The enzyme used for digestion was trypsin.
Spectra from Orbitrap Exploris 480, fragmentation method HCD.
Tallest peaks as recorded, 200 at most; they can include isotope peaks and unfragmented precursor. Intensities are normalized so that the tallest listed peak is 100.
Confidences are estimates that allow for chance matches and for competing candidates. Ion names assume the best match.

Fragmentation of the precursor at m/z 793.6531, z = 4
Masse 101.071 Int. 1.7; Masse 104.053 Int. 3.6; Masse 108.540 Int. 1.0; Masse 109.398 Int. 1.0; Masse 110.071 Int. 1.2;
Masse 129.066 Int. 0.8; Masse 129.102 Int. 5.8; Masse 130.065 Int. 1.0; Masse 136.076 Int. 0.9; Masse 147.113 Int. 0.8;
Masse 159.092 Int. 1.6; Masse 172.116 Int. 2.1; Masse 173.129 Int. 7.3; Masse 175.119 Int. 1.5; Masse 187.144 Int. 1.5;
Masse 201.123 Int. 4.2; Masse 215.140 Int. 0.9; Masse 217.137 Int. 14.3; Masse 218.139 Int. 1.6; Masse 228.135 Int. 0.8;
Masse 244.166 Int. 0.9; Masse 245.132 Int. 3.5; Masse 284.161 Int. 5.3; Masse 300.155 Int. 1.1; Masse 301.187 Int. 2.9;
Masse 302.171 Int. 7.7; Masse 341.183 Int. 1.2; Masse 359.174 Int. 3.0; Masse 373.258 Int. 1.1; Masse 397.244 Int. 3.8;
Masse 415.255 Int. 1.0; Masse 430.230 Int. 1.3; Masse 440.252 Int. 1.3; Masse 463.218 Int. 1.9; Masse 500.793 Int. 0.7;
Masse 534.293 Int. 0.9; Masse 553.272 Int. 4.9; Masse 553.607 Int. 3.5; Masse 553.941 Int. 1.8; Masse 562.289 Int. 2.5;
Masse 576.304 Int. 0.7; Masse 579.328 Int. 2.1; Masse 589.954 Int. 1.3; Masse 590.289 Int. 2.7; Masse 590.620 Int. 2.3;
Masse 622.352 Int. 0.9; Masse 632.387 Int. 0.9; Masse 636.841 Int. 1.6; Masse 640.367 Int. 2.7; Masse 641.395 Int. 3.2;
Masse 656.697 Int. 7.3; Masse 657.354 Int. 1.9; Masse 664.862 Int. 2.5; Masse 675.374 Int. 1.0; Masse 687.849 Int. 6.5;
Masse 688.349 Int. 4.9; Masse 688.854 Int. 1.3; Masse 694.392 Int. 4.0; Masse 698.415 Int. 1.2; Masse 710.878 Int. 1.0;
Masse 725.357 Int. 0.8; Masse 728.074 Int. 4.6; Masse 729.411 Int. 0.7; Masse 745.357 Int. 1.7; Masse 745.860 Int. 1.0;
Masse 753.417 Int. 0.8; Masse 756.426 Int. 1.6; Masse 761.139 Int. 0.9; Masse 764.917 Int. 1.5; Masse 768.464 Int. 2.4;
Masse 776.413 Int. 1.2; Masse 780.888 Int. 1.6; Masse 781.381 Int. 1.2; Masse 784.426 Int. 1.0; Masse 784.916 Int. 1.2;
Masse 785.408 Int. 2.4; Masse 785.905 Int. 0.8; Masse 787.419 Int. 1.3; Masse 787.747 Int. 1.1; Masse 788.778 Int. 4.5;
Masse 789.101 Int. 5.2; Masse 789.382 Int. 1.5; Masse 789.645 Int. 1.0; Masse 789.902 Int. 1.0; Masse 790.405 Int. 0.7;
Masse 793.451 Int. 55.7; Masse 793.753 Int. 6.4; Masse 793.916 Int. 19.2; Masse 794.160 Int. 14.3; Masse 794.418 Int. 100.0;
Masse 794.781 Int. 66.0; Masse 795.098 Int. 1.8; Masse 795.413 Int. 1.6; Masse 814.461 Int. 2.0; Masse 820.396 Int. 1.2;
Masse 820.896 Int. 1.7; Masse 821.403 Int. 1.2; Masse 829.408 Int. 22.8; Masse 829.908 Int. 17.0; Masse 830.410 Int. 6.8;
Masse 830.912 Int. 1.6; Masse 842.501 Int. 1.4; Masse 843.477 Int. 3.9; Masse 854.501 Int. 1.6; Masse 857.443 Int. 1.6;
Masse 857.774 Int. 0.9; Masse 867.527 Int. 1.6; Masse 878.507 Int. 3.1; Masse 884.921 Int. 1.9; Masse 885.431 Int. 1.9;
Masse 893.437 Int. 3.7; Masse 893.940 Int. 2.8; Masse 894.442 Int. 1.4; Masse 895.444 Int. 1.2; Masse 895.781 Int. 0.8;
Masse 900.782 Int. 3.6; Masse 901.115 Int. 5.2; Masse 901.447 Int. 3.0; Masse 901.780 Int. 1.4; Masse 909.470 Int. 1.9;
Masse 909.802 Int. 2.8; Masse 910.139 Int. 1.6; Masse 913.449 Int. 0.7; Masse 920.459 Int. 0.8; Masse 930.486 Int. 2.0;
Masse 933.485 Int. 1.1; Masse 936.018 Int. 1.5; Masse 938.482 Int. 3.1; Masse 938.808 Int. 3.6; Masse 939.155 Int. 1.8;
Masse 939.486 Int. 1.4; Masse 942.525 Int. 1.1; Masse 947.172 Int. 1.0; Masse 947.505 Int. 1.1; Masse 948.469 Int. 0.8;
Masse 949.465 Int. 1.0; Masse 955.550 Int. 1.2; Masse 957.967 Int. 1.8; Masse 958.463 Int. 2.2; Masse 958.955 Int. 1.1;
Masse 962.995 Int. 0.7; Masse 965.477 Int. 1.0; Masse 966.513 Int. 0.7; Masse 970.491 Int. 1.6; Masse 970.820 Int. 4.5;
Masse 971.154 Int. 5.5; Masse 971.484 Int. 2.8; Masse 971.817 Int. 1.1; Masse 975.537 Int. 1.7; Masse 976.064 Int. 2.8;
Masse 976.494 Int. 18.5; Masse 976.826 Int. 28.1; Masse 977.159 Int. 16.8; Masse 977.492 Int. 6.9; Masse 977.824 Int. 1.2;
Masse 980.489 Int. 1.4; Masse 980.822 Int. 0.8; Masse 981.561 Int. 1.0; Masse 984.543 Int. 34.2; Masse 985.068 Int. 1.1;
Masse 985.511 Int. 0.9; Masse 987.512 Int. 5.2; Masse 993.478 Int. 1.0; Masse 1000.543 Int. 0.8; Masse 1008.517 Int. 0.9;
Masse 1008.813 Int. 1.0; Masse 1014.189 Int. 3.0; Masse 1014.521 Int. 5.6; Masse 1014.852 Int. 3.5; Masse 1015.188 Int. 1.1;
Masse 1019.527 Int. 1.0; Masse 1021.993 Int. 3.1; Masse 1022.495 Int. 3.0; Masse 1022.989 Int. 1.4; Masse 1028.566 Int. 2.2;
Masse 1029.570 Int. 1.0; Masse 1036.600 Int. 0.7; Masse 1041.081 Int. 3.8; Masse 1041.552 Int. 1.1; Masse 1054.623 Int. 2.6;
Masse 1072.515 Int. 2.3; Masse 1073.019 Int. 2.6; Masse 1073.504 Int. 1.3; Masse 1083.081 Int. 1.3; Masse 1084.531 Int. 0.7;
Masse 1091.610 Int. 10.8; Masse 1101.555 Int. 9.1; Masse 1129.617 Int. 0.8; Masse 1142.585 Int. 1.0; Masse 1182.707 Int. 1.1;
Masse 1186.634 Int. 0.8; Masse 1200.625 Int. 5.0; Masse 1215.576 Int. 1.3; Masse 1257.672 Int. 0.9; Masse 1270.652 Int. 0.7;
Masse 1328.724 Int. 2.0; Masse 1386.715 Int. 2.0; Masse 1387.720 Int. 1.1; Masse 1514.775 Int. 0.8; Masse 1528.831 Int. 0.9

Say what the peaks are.
976.826: y26^3 iso1; 829.408: y15^2; 976.494: y26^3; 829.908: y15^2 iso1; 977.159: y26^3 iso2; 217.137: a2; 977.492: y26^3 iso3; 830.410: y15^2 iso2; 687.849: y12^2; 1014.521: y27^3 iso1; 901.115: y24^3 iso1; 553.272: y15^3; 688.349: y12^2 iso1; 893.437: y16^2; 900.782: y24^3; 938.808: y25^3 iso1; 104.053: imm. M; 553.607: y15^3 iso1; 1014.852: y27^3 iso2; 245.132: b2; 938.482: y25^3; 1021.993: y19^2; 901.447: y24^3 iso2; 1022.495: y19^2 iso1; 359.174: b3; 1014.189: y27^3; 893.940: y16^2 iso1; 1073.019: y20^2 iso1; 1072.515: y20^2; 1028.566: b8; 958.463: y17^2 iso1; 1386.715: b12; 884.921: y16-17^2; 553.941: y15^3 iso2; 957.967: y17^2; 745.357: y13^2; 820.896: y15-17^2; 101.071: imm. Q; 780.888: y14^2; 218.139: a2 iso1; 830.912: y15^2 iso3; 159.092: imm. W; 789.382: parent-17^4; 175.119: y1; 842.501: b7; 901.780: y24^3 iso3; 894.442: y16^2 iso2; 1022.989: y19^2 iso2; 688.854: y12^2 iso2; 820.396: y15-18^2; 110.071: imm. H; 821.403: y15-17^2 iso1; 1015.188: y27^3 iso3; 1387.720: b12 iso1; 993.478: y18^2; 745.860: y13^2 iso1; 1029.570: b8 iso1; 136.076: imm. Y; 1257.672: b11; 1514.775: b13; 1129.617: b9; 1186.634: b10; 729.411: b6

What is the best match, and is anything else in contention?
MINITRLWTGAEQPADHLRYGQGHGHGR
Conf.: confident, 99%

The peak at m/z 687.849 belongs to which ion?
Ion: y12^2. m/z: 687.849. Corresponds to the last 12 residues (HLRYGQGHGHGR), charge 2+.